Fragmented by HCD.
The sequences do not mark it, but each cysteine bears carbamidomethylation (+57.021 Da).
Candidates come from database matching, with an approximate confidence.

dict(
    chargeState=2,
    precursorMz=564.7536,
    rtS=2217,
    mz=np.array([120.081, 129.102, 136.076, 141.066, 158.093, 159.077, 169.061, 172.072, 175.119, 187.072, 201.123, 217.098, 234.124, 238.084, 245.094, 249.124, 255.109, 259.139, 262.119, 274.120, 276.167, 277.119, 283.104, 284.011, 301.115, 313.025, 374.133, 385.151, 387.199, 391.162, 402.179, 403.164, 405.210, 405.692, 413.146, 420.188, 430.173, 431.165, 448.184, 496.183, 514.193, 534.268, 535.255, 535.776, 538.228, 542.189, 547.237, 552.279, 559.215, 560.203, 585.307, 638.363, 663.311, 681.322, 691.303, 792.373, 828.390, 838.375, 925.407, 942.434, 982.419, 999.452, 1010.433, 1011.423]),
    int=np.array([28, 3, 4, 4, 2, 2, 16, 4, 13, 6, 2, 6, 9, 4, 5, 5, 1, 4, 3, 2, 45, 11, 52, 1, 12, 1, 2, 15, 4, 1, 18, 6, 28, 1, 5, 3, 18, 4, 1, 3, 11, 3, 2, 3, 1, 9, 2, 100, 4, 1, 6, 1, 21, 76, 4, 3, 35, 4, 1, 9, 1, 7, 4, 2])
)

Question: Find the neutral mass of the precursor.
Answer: Neutral mass = 2 × (m/z − 1.00728) = 1127.493 Da.

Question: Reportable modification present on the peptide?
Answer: The answer is no.

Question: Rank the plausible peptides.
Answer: EGNFEFETR, 0.99

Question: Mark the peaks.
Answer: 120.081 F immonium, 158.093 y1-NH3, 159.077 a2, 169.061 b2-H2O, 172.072 GN internal, 175.119 y1, 187.072 b2, 234.124 NF-CO internal, 249.124 FE-CO internal, 259.139 y2-NH3, 262.119 NF internal, 276.167 y2, 277.119 FE internal, 283.104 b3-H2O, 301.115 b3, 387.199 y3-H2O, 391.162 NFE internal, 405.210 y3, 405.692 y6-H2O++, 420.188 a4, 430.173 b4-H2O, 448.184 b4, 534.268 y4-H2O, 535.255 y4-NH3, 538.228 NFEF internal, 552.279 y4, 559.215 b5-H2O, 560.203 b5-NH3, 663.311 y5-H2O, 681.322 y5, 828.390 y6, 925.407 y7-NH3, 942.434 y7, 999.452 y8

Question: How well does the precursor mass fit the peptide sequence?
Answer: +3.8 ppm, based on a calculated m/z of 564.7515.

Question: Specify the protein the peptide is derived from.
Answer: Docking protein 2 (DOK2, O60496), residues 221 to 229.

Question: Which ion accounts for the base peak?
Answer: It is y4 at m/z 552.279: the last 4 residues (FETR), charge 1+.

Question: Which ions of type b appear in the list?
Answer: b2, b3 and b4.